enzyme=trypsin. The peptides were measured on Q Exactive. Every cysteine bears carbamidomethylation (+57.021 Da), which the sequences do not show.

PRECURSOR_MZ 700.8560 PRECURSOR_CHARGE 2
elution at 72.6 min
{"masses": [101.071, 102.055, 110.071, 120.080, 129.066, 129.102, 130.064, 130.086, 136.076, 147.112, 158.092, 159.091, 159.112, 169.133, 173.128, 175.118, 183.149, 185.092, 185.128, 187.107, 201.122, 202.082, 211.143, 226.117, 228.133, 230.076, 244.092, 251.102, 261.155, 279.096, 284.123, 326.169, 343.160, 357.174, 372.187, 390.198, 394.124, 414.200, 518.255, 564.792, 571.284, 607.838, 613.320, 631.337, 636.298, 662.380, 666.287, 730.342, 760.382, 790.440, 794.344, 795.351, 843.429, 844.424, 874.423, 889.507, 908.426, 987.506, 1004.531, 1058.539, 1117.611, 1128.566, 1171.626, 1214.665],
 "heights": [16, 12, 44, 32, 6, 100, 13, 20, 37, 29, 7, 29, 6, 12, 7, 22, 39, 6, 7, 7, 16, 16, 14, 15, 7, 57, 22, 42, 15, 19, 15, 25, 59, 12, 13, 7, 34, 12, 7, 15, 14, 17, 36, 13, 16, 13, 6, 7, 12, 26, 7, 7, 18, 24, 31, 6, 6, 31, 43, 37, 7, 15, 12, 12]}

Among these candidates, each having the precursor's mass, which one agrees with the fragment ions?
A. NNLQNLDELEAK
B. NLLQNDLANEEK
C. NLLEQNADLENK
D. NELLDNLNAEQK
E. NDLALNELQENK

Answer: E

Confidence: 99%
Peaks accounted for:
y1-H2O	129.102
b3	343.160
b2	230.076
y9	1058.539
y7	874.423
y8	987.506
y1	147.112
y1-NH3	130.086
a2	202.082
Q immonium	101.071
y2	261.155
y5	631.337
y3-H2O	372.187
y10	1171.626
int. LNE	357.174
y6	760.382
E immonium	102.055
b4	414.200
y3	390.198
y4	518.255